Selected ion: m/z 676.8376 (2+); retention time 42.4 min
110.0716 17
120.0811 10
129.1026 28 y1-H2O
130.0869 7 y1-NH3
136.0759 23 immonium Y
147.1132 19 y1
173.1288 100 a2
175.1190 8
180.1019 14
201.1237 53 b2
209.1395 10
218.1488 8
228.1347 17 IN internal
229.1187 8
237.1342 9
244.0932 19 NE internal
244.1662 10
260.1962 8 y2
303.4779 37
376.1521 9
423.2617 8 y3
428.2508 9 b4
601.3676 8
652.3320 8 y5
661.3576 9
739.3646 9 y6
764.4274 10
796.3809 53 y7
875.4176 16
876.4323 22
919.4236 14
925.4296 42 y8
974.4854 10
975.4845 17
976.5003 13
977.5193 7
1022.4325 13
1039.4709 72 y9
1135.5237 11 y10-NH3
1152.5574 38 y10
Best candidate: SIINEGSNDYLK (secure, 99%)
Modifications: none
Calculated mass: 1351.6620 Da
Bond coverage: 9 of 11
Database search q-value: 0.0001
Measured neutral mass: 1351.661 Da
Residues the ladder does not order: S1-I2, N8-D9

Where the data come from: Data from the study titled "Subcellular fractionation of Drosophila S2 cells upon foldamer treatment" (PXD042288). Organism(s): Drosophila melanogaster. Sample conditions: material: cultured cells; medium: Schneider's Drosophila medium; time: 48 h. The proteins were cleaved with trypsin. Fragmentation: HCD; instrument: Q Exactive HF.